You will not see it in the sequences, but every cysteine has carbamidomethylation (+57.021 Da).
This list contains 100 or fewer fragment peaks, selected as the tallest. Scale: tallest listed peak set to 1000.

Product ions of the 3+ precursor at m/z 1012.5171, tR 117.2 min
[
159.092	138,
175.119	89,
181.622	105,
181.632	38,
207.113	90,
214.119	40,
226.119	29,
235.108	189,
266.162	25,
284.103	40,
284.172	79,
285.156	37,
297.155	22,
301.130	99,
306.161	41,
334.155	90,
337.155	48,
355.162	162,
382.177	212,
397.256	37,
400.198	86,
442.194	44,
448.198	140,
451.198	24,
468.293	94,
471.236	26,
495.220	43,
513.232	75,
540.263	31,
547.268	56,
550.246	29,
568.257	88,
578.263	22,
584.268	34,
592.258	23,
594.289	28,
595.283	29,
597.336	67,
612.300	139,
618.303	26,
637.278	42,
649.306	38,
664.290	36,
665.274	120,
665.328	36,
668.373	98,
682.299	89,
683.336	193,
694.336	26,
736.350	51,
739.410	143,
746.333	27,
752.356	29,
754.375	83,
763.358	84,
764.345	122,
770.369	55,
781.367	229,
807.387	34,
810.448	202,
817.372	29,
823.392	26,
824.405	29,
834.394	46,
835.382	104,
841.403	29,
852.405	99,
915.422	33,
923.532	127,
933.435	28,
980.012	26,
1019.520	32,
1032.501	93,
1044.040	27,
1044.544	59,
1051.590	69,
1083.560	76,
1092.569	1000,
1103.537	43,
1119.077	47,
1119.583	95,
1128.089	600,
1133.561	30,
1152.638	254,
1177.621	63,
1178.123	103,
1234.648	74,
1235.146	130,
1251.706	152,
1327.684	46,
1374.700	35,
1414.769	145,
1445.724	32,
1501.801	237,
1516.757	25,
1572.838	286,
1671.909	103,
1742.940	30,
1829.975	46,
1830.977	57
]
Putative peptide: SFFWNVAPGAESAVASYVTQLAAAEALHK (99%)
Cleavages seen: 25 of 28; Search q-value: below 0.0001; Measured neutral mass: 3034.529 Da
Fragment matches:
- y22++, 1092.57
- y23++, 1128.09
- y15, 1572.84
- y11, 1152.64
- y14, 1501.80
- b6, 781.37
- b3, 382.18
- y8, 810.45
- b2, 235.11
- internal PGAE, 355.16
- y12, 1251.71
- y13, 1414.77
- y7, 739.41
- internal FWN, 448.20
- imm. W, 159.09
- y25++ iso1, 1235.15
- y9, 923.53
- b6-NH3, 764.35
- b5-NH3, 665.27
- b7-NH3, 835.38
- y24++ iso1, 1178.12
- y16, 1671.91
- internal WN, 301.13
- b7, 852.41
- y6, 668.37
- y23-NH3++, 1119.58
- y4, 468.29
- internal FW, 334.16
- a2, 207.11
- b5, 682.30
- b4, 568.26
- internal WNV, 400.20
- b6-H2O, 763.36
- y2, 284.17
- y22-H2O++, 1083.56
- internal PGAESA, 513.23
- y25++, 1234.65
- y10, 1051.59
- y5, 597.34
- y24++, 1177.62
- y21++ iso1, 1044.54
- y18 iso1, 1830.98
- internal FWNV, 547.27
- y23-H2O++, 1119.08
- b7-H2O, 834.39
- y26++, 1327.68
- y18, 1829.98
- internal PGAES, 442.19
- internal FW-CO, 306.16
- internal NV, 214.12
- y3, 397.26
- internal NVA, 285.16
- b5-H2O, 664.29
- a4, 540.26
- y17, 1742.94
- a7, 824.41
- b4-H2O, 550.25
- internal APG, 226.12
- y21++, 1044.04
- y19++, 980.01
- internal WNVA, 471.24
- y2-H2O, 266.16
- internal APGA, 297.16

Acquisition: The specimen is from Cricetulus griseus. Recorded for this sample: strain: CHO-K1GS (non-antibody producing); material: cell pellet; medium: CD FortiCHO with 4 mM L-glutamine; treatment: cycloheximide before harvest; dose: 100 µg/ml for 5 min; time: 96 h (exponential phase). The proteins were cleaved with trypsin. The fragmentation method was HCD, and the measurements were made on Orbitrap Eclipse.